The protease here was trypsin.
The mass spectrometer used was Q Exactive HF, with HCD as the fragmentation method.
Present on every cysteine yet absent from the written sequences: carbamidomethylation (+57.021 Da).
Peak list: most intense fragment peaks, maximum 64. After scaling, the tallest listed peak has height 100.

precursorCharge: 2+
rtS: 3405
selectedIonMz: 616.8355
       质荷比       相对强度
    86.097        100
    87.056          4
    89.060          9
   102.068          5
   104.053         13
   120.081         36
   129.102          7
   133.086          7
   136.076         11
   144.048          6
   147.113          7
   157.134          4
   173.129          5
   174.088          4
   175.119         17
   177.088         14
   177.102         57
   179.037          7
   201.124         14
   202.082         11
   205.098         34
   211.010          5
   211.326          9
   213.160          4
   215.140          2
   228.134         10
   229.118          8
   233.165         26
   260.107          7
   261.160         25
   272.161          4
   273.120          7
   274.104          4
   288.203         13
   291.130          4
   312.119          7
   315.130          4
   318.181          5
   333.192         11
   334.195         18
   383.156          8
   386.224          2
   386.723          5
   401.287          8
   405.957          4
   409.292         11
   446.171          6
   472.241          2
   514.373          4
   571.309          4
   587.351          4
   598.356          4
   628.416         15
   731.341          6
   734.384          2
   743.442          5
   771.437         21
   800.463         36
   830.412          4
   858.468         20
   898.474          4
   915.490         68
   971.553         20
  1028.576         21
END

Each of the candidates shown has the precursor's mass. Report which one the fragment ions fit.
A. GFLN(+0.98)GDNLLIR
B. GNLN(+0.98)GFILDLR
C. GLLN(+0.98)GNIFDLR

Option A: GFLN(+0.98)GDNLLIR. b and y ions with a match: 11 for A, 2 for B and 2 for C.

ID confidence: 0.99
Interpreted peaks:
86.097 immonium L/I
87.056 immonium N
120.081 immonium F
175.119 y1
177.102 a2
201.124 internal-LN(+0.98)-28
205.098 b2
228.134 internal-NL
229.118 internal-LN(+0.98)
233.165 internal-FL-28
261.160 internal-FL
288.203 y2
318.181 b3
401.287 y3
514.373 y4
628.416 y5
743.442 y6
800.463 y7
915.490 y8
1028.576 y9